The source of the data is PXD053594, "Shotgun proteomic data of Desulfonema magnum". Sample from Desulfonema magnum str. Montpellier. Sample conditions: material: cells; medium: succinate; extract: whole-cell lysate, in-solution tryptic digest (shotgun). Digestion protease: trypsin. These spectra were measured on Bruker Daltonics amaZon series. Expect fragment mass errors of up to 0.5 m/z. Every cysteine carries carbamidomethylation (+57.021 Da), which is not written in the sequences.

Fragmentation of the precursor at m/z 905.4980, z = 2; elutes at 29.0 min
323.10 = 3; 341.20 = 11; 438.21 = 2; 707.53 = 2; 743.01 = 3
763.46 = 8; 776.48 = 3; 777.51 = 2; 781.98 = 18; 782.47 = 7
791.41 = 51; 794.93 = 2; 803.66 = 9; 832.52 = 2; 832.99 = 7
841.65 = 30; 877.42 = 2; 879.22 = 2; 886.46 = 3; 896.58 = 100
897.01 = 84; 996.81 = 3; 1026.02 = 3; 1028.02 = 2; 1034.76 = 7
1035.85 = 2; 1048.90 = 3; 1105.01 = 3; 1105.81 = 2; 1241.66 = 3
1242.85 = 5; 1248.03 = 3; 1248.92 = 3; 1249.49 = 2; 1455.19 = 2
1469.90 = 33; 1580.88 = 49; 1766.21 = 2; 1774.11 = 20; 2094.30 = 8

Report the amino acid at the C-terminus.
Residue: lysine (K).

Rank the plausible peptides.
TKPHVNVGTIGHIDHGK
Estimated confidence: firm, 99%

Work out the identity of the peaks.
896.58,parent-H2O++
791.41,y15++
1580.88,y15+
1469.90,b14+
781.98,y15-H2O++
341.20,y3+
763.46,y7+
1034.76,y10+
323.10,y3-H2O+
1241.66,b12+
776.48,b7+
438.21,y4-H2O+
832.52,b16++
1035.85,y10+ M+1

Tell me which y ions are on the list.
y3, y7, y10 and y15.

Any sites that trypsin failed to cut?
No.

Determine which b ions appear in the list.
b7, b12, b14 and b16.

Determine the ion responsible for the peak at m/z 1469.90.
m/z 1469.90 corresponds to b14+, i.e. the first 14 residues (TKPHVNVGTIGHID), charge 1+.